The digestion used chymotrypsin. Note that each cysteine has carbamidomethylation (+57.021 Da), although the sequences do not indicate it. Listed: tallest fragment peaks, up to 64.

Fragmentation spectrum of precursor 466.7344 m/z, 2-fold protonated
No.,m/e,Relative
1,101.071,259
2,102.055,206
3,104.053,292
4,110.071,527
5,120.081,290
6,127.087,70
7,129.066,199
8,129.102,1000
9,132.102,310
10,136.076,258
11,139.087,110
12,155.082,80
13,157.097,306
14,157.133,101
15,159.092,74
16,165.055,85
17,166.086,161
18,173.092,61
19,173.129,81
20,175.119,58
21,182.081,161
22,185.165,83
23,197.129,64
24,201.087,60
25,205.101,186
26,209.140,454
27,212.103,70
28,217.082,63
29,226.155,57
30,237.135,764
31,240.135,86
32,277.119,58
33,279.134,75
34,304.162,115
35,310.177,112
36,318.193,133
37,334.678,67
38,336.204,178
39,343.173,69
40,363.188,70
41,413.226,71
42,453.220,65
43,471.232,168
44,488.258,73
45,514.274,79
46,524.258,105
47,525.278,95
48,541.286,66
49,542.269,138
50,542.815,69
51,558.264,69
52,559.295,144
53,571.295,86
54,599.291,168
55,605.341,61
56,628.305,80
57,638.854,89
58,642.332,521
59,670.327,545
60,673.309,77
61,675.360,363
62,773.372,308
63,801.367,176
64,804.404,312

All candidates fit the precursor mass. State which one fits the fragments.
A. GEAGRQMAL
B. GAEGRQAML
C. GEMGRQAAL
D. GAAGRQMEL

The answer is B, GAEGRQAML. b and y ion matches: 5 for A, 8 for B, 2 for C and 6 for D.

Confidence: near certain, 99%
Peak annotations: a2 (101.071), imm(E) (102.055), imm(M) (104.053), b2 (129.066), y1 (132.102), internal-EGR (343.173), internal-GRQA (413.226), b5-H2O (453.220), b5 (471.232), a6 (571.295), b6 (599.291), a7 (642.332), b7 (670.327), y6 (675.360), a8 (773.372), b8 (801.367), y7 (804.404)